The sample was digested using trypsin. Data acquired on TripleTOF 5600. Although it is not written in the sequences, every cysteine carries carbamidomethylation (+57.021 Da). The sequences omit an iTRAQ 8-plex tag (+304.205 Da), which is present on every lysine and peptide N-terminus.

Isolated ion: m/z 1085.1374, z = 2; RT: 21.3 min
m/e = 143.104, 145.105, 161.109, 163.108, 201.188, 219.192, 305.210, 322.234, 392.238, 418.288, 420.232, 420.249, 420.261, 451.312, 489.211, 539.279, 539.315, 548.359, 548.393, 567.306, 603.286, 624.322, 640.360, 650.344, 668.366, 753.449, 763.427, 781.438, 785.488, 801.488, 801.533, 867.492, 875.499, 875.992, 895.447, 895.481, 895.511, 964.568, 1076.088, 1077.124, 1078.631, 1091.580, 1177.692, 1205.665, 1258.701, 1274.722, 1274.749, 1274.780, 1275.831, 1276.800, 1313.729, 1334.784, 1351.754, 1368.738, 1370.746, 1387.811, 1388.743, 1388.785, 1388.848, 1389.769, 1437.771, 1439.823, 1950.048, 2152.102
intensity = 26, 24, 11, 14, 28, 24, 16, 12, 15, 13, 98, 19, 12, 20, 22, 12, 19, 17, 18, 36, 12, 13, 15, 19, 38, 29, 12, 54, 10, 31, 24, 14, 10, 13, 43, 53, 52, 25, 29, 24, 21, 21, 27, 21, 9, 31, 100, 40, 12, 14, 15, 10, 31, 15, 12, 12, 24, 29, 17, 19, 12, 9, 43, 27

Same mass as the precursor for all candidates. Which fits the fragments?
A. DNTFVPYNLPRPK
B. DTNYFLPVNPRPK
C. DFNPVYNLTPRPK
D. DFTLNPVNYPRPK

DFTLNPVNYPRPK, option D.

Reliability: very strong, 99%
Matched peaks:
y1	451.312
y4	801.533
y6	1078.631
y7	1177.692
y8	1274.749
y9	1388.785
y12^2	875.499
b1	420.232
b2	567.306
b3	668.366
b4	781.438
b5	895.481
b8	1205.665
b3-H2O	650.344
b4-H2O	763.427
a1	392.238
a2	539.315
a3	640.360
whole tag	305.210